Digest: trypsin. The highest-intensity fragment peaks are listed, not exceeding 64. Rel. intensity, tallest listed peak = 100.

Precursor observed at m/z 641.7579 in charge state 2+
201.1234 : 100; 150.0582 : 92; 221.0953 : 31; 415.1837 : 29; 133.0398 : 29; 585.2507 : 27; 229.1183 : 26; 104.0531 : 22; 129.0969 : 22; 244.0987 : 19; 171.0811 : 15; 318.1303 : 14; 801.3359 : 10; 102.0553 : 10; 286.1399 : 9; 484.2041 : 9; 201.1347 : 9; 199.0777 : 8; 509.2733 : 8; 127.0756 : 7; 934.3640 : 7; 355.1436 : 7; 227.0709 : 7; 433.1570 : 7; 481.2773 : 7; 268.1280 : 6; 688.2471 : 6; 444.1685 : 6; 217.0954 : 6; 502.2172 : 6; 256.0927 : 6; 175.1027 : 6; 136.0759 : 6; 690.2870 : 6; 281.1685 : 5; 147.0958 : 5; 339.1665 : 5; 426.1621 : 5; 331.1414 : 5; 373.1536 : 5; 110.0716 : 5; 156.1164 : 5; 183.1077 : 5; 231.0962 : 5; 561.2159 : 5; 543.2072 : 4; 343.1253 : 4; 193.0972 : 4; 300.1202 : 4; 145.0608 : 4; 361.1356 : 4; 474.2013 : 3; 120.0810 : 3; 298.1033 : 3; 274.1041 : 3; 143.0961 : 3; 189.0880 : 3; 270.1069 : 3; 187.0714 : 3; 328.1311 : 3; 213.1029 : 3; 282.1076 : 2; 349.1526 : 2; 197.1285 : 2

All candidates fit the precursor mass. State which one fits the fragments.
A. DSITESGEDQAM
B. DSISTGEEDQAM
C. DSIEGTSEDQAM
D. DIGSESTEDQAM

Option D. Tally of matched b and y ions: 5 for A, 5 for B, 6 for C and 8 for D.

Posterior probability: 98%
Ion assignments: 201.1234: a2; 150.0582: y1; 221.0953: y2; 229.1183: b2; 104.0531: imm(M); 318.1303: int EST; 102.0553: imm(E); 286.1399: b3; 484.2041: b5-H2O; 934.3640: b9; 433.1570: int STED; 268.1280: b3-H2O; 502.2172: b5; 256.0927: int GSE-H2O; 690.2870: b7; 331.1414: y3-H2O; 231.0962: int TE; 300.1202: int EST-H2O; 145.0608: int GS; 361.1356: int GSES; 274.1041: int GSE; 189.0880: int ST; 349.1526: y3